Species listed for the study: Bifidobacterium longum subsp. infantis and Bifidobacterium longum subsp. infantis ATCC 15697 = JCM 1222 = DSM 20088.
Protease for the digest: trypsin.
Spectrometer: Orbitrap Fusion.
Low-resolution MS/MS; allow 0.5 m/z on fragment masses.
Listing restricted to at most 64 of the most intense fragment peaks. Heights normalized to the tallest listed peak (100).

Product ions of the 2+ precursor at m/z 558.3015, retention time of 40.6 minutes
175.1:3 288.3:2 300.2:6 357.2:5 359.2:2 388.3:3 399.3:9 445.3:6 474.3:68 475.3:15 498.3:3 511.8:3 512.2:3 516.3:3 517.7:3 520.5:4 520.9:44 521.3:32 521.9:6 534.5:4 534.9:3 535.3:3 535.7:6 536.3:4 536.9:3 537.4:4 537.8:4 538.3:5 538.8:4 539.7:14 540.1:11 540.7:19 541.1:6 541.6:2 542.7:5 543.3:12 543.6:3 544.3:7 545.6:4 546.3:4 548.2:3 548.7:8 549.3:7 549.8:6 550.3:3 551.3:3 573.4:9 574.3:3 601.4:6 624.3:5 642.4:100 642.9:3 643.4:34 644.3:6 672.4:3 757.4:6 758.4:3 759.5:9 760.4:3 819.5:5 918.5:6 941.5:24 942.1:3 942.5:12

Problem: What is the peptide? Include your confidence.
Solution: GSVIDAVDAIVG 99%

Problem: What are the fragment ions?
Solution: y2 175.1, y3 288.3, b4 357.2, y4 359.2, y5 474.3, y5 13C 475.3, b6 543.3, y6 573.4, y6 13C 574.3, b7-H2O 624.3, b7 642.4, b8 757.4, b8 13C 758.4, y8 759.5, y8 13C 760.4, b10 941.5

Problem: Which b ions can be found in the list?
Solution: b4, b6, b7, b8 and b10.

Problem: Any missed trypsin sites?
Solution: None.